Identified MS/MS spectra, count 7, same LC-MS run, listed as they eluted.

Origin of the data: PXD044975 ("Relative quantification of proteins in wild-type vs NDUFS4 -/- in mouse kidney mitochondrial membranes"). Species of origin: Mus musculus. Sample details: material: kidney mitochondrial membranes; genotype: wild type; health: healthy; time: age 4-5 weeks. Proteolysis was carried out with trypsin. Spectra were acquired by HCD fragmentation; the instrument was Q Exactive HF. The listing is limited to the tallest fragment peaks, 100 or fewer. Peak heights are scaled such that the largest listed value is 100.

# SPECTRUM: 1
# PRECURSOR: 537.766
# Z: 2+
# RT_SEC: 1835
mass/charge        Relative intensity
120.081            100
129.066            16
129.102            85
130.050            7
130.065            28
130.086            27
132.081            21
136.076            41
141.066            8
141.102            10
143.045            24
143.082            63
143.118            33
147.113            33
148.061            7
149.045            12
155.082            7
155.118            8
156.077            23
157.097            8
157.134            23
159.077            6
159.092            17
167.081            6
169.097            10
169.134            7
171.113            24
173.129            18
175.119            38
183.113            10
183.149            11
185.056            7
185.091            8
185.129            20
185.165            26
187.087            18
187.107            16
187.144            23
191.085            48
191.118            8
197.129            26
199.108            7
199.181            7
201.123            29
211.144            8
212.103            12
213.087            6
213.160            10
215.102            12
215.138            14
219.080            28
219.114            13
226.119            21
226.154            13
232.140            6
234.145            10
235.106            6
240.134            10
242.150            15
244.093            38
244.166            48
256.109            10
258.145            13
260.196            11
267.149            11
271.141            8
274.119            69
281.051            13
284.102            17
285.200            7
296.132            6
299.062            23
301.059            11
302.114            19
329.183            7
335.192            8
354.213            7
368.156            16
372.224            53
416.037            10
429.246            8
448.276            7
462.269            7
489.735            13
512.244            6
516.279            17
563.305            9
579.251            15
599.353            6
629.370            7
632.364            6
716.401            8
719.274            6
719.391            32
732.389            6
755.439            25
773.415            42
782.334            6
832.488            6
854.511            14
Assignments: 147.113: y1 +K, 244.166: y2 +P, 372.224: y3 +Q, 429.246: y4 +G, 516.279: y5 +S, 716.401: y7 +SL, 773.415: y8 +G, 302.114: b2 +DW, 129.102: y1-H2O, 130.086: y1-NH3, 226.154: y2-H2O, 354.213: y3-H2O, 284.102: b2-H2O, 274.119: a2, 240.134: GSL-H2O internal, 258.145: GSL internal, 159.092: Imm-W
Suggested sequence: DWGSLSGQPK
Posterior probability: 0.99

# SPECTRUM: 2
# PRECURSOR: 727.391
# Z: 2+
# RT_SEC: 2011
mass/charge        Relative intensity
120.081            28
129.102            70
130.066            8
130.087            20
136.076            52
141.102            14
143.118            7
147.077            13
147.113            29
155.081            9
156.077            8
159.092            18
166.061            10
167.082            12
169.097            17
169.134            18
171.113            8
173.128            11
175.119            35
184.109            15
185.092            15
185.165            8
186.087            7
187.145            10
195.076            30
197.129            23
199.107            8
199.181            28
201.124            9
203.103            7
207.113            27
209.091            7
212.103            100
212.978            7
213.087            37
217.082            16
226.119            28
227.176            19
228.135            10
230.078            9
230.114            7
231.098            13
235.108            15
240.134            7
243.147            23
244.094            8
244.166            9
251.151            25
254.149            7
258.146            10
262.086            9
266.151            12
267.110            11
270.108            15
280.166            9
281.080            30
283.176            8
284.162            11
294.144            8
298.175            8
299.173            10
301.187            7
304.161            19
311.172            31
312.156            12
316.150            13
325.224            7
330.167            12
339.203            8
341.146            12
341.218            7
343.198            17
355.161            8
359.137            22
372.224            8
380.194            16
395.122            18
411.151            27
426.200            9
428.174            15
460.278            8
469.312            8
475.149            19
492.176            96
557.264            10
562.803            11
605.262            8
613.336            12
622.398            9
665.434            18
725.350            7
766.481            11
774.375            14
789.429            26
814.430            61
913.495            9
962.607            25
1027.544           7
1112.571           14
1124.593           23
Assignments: 281.080: y2 +M(+15.99)D, 395.122: y3 +N, 492.176: y4 +P, 605.262: y5 +L, 227.176: b2 +IL, 341.218: b3 +N, 469.312: b4 +K, 665.434: b6 +PV, 962.607: b9 +PSL, 217.082: y2-CH4SO, 428.174: y4-CH4SO, 475.149: y4-NH3, 725.350: y7-CH4SO, 199.181: a2
Suggested sequence: ILNKPVPSLPNM(+15.99)D
Posterior probability: 0.99

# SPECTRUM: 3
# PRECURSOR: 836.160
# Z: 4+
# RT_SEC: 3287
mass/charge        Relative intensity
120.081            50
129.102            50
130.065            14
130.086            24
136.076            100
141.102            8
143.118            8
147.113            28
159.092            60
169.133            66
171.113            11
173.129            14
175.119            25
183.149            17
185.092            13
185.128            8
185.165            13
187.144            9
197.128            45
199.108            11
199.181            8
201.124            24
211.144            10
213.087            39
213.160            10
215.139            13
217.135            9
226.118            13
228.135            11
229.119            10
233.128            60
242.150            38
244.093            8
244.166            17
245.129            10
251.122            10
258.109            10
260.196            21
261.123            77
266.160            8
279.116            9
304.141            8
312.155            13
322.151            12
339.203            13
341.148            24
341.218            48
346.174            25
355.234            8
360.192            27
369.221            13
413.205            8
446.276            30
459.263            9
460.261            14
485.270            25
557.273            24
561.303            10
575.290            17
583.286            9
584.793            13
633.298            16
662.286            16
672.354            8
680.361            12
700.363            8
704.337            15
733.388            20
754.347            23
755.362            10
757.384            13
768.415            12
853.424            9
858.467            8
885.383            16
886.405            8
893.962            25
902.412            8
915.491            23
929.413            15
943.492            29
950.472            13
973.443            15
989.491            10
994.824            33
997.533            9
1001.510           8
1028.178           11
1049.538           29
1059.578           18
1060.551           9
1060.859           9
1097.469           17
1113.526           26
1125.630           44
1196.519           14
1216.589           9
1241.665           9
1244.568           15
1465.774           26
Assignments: 147.113: y1 +K, 260.196: y2 +L, 446.276: y3 +W, 561.303: y4 +D, 858.467: y7 +PSL, 915.491: y8 +G, 1125.630: y10 +PL, 1465.774: y13 +PQD, 733.388: y13++, 893.962: y16++ +PSH, 943.492: y17++ +V, 1049.538: y19++ +PD, 994.824: y27+++, 261.123: b2 +YP, 360.192: b3 +V, 1113.526: b10, 557.273: b10++, 1244.568: b11 +M, 129.102: y1-H2O, 130.086: y1-NH3, 233.128: a2, 304.141: PSH-H2O internal, 312.155: PDV internal, 322.151: PSH internal, 341.148: PQD internal, 413.205: PSLD internal, 583.286: PVRDD internal, 633.298: PDVPSH internal, 662.286: PSHPQD internal, 136.076: Imm-Y, 159.092: Imm-W
Suggested sequence: YPVPVRDDGNMPDVPSHPQDPLGPSLDWLK
Posterior probability: 0.90

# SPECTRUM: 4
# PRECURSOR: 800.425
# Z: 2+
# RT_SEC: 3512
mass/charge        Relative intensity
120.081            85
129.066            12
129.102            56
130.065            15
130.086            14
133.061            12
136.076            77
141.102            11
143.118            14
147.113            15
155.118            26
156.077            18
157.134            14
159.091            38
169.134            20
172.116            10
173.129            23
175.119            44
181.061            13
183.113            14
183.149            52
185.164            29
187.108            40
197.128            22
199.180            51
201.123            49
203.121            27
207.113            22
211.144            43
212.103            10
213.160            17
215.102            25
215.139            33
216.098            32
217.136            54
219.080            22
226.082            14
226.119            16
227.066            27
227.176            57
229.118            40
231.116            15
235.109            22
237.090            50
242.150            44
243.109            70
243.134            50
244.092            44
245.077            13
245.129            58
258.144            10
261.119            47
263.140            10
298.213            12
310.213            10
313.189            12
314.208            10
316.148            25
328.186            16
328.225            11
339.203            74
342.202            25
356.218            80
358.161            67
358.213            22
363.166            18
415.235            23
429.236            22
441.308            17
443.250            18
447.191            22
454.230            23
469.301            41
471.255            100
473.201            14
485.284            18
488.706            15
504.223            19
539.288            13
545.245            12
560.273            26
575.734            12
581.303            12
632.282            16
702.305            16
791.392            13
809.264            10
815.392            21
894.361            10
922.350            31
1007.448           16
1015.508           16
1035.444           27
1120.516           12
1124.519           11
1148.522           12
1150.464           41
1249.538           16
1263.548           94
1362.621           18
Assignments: 133.061: y1 +N, 261.119: y2 +Q, 471.255: y4 +PL, 245.129: b2 +MI, 447.191: b4 +SD, 560.273: b5 +L, 243.109: y2-H2O, 244.092: y2-NH3, 454.230: y4-NH3, 217.136: a2
Suggested sequence: MISDLIASGIQPLQN
Posterior probability: 0.90

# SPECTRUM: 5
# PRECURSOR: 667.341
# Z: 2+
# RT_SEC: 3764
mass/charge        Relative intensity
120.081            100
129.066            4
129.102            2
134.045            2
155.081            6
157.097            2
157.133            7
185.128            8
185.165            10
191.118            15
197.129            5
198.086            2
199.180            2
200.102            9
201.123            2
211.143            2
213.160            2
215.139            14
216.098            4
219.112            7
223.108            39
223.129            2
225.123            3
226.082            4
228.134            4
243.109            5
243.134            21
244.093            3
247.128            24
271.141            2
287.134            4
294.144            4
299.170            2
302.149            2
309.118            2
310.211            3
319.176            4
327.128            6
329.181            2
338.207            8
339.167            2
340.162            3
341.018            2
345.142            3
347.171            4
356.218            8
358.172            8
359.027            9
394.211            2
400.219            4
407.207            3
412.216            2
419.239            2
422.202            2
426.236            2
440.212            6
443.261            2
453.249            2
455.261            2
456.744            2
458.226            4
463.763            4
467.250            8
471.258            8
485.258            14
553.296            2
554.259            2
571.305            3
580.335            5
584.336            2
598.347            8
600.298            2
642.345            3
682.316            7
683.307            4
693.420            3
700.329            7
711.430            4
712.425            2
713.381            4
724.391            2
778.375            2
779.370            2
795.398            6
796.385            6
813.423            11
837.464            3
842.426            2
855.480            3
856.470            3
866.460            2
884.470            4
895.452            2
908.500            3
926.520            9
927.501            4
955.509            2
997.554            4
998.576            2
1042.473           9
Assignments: 223.108: y2 +FG, 294.144: y3 +A, 422.202: y5 +GA, 244.093: b2 +EN, 345.142: b3 +T, 458.226: b4 +L, 700.329: b6 +NQ, 813.423: b7 +L, 347.171: y4-H2O, 226.082: b2-H2O, 327.128: b3-H2O, 440.212: b4-H2O, 554.259: b5-H2O, 682.316: b6-H2O, 683.307: b6-NH3, 795.398: b7-H2O, 796.385: b7-NH3, 895.452: b8-NH3, 216.098: a2, 200.102: GAA internal, 228.134: VGA internal, 299.170: VGAA internal, 329.181: NTL internal, 455.261: NQLV internal, 120.081: Imm-F
Suggested sequence: ENTLNQLVGAAFG
Posterior probability: 0.99

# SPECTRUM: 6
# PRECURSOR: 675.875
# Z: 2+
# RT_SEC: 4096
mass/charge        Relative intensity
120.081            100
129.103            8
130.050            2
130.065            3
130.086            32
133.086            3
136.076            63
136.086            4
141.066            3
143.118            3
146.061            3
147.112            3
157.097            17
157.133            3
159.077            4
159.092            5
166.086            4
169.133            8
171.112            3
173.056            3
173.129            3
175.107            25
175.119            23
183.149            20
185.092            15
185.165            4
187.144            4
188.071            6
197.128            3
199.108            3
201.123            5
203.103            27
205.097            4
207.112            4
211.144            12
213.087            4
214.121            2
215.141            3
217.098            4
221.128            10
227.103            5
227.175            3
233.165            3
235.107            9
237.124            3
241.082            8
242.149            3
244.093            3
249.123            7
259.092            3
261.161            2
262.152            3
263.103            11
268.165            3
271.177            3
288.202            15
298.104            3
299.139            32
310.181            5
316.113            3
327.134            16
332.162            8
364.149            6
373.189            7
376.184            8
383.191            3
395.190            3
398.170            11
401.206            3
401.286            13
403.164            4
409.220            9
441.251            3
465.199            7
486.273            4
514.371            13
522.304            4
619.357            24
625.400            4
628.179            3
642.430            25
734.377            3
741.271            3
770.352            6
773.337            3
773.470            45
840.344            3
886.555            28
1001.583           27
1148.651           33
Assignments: 175.119: y1 +R, 288.202: y2 +L, 401.286: y3 +L, 514.371: y4 +I, 642.430: y5 +Q, 773.470: y6 +M, 886.555: y7 +L, 1001.583: y8 +D, 1148.651: y9 +F, 203.103: b2 +TT, 465.199: b4 +FD, 271.177: y2-NH3, 625.400: y5-NH3, 185.092: b2-H2O, 332.162: b3-H2O, 175.107: a2, 221.128: TF-CO internal, 227.175: IL internal, 235.107: FD-CO internal, 242.149: QI internal, 249.123: TF internal, 263.103: FD internal, 364.149: TFD internal, 373.189: LMQ internal, 376.184: FDL internal, 486.273: LMQI internal, 120.081: Imm-F
Suggested sequence: TTFDLMQILLR
Posterior probability: 0.99

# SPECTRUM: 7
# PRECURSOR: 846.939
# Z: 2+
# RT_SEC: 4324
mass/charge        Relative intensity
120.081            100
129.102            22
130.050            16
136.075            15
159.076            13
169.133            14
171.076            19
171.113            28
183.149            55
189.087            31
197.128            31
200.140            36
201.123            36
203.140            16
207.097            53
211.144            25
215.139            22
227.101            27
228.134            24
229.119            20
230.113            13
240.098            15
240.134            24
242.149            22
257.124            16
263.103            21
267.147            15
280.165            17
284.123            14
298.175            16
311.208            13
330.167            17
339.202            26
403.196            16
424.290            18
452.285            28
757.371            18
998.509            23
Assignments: 207.097: y2 +TS, 171.113: b2 +LG, 242.149: b3 +A, 339.202: b4 +P, 452.285: b5 +I, 998.509: b11, 189.087: y2-H2O, 311.208: a4, 424.290: a5, 280.165: PIS-H2O internal, 298.175: PIS internal, 330.167: DLT internal, 120.081: Imm-F
Suggested sequence: LGAPISSGLSDLFDLTS
Posterior probability: 0.85
Alternatives: none of these 0.15